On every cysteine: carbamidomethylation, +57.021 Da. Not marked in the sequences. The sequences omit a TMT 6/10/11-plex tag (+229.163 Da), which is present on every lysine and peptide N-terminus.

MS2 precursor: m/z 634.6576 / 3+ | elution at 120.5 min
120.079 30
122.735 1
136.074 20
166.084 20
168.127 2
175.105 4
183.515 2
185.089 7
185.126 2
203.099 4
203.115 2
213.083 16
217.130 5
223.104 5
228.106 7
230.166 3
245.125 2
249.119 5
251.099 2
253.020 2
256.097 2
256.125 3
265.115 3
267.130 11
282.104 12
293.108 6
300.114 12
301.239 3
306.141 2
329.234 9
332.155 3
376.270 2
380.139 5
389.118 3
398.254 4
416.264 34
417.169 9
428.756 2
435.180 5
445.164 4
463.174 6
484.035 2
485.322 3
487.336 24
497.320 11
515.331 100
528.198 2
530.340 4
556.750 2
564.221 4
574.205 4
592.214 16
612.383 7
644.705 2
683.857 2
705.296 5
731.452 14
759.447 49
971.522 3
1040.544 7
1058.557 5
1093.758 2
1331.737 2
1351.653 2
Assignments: 166.084: y1 +F | 267.130: y2 +T | 329.234: b1 +V | 416.264: b2 +S | 515.331: b3 +V | 612.383: b4 +P | 759.447: b5 +F | 971.522: b7 +PD | 1058.557: b8 +S | 249.119: y2-H2O | 398.254: b2-H2O | 497.320: b3-H2O | 1040.544: b8-H2O | 301.239: a1 | 487.336: a3 | 731.452: a5 | 175.105: int TT-CO | 185.089: int PD-CO | 185.126: int IA | 203.099: int TT | 213.083: int PD | 217.130: int PF-CO | 223.104: int SY-CO | 245.125: int PF | 251.099: int SY | 265.115: int YE-CO | 282.104: int PDS-H2O | 293.108: int YE | 300.114: int PDS | 380.139: int SYE | 463.174: int PDSY | 592.214: int PDSYE | 705.296: int PDSYEI | 120.079: immonium F | 136.074: immonium Y | 230.166: whole tag
Peptide: VSVPFPDSYEIATTF
Est. probability: 0.90
Mods: only the fixed ones
Chemical formula: C87[13C]4H133N16[15N]O27
Protein's organism: Mus musculus
Precursor neutral mass: 1900.951 Da
Order taken from the database: P6-D7, Y9-T13

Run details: This sample is of Mus musculus origin. The study tests whether sitagliptin, an antidiabetic drug, reduces L-dopa-induced dyskinesia in a mouse model of Parkinson's disease made by unilateral 6-OHDA lesion. Lesioned mice received L-dopa with vehicle or with sitagliptin for 11 days, and striatal proteomes were compared by TMT 11-plex labelling with high-pH fractionation. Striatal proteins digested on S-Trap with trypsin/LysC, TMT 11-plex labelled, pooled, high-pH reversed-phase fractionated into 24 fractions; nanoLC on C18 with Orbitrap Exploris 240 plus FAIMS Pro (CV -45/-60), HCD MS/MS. Sample conditions: run type: fraction series; material: striatum; mixed conditions: vehicle + L-dopa and sitagliptin + L-dopa; fraction: fraction 01. Protein digestion was performed with trypsin. These are HCD spectra acquired on Orbitrap Exploris 240.